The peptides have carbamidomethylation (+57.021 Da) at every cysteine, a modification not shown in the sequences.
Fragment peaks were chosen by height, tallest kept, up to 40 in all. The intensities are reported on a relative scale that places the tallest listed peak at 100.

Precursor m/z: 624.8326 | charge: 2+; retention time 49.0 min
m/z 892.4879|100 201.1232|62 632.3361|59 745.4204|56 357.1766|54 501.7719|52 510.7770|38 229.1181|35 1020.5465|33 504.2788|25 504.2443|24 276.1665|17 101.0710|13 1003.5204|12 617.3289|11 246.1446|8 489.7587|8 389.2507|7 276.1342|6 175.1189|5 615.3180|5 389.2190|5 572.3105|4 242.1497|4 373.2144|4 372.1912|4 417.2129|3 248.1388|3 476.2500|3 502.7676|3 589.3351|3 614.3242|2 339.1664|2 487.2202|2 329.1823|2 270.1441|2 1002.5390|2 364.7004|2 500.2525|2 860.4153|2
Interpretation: DIQFLQDITR
Confidence in the match: 99%
PTMs: none
Molecular formula: C55H89N15O18
Intensity explained: 94%
Bonds covered: 8 of 9
Neutral mass: 1247.651 Da
Residues whose order the peaks leave open: D1-I2
Peak labels: y7 at 892.4879, a2 at 201.1232, y5 at 632.3361, y6 at 745.4204, b3 at 357.1766, y8-H2O^2 at 501.7719, y8^2 at 510.7770, b2 at 229.1181, y8 at 1020.5465, y4 at 504.2788, b4 at 504.2443, y2 at 276.1665, imm(Q) at 101.0710, y8-NH3 at 1003.5204, b5 at 617.3289, y3 at 389.2507, internal-QF at 276.1342, y1 at 175.1189, internal-IQF at 389.2190, internal-IQ at 242.1497, y6^2 at 373.2144, internal-QF-CO at 248.1388, a4 at 476.2500, a5 at 589.3351, y5-H2O at 614.3242, b3-H2O at 339.1664, b4-NH3 at 487.2202, a3 at 329.1823, y8-H2O at 1002.5390, y6-NH3^2 at 364.7004, b7 at 860.4153

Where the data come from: The sample: run type: standard. Fragmentation method: HCD. No biological sample was used; the peptides were synthesised.